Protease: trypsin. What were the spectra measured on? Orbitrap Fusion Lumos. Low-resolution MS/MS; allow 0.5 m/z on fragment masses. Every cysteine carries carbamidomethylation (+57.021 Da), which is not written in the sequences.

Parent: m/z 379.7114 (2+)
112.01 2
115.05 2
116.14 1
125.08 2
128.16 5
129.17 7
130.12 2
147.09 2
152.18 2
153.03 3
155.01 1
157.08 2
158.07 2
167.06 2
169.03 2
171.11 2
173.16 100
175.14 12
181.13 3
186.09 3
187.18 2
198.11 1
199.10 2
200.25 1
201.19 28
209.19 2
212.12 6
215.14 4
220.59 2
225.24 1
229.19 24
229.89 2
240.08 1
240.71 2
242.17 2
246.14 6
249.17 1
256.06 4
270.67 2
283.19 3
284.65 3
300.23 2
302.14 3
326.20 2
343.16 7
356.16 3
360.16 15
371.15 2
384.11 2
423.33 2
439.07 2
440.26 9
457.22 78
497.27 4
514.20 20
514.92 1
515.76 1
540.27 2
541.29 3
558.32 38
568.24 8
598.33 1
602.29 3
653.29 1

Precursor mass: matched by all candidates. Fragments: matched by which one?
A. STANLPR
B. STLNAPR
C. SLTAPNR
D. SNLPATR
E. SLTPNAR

E. b and y ions matched in the spectrum: 1 for A, 5 for B, 6 for C, 1 for D and 8 for E.

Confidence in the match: 99%
Matched peaks: 175.14 [y1+]; 246.14 [y2+]; 360.16 [y3+]; 457.22 [y4+]; 558.32 [y5+]; 201.19 [b2+]; 302.14 [b3+]; 157.08 [y1-H2O+]; 343.16 [y3-NH3+]; 440.26 [y4-NH3+]; 541.29 [y5-NH3+]; 173.16 [a2+]; 229.19 [y4++ or y2-NH3+]